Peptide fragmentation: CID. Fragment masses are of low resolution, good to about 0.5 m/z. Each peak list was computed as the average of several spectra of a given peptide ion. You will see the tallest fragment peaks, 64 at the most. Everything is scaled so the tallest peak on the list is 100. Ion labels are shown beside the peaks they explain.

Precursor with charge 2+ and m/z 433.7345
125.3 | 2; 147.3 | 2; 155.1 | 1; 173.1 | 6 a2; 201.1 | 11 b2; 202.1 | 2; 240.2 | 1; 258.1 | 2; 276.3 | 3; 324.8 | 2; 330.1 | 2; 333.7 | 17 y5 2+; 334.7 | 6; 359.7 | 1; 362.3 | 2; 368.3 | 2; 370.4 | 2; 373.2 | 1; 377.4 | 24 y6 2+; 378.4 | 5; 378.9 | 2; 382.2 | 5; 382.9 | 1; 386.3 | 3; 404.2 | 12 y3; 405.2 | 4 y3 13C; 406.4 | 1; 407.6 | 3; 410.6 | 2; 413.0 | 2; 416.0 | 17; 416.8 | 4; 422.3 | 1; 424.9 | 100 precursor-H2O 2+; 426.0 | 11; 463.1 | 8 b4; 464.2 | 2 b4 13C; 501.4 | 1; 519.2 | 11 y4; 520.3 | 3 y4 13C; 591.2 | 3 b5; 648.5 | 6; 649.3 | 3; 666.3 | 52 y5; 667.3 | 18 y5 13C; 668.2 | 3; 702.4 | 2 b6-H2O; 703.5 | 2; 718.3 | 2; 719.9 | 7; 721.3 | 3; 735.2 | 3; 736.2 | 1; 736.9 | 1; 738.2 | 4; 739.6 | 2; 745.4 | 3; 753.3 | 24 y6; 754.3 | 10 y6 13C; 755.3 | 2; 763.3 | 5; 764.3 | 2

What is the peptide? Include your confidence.
1. LSFDKEK	99%

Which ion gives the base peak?
m/z 424.9 = precursor-H2O 2+; the whole peptide after loss of water.

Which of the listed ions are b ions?
b2, b4 and b5.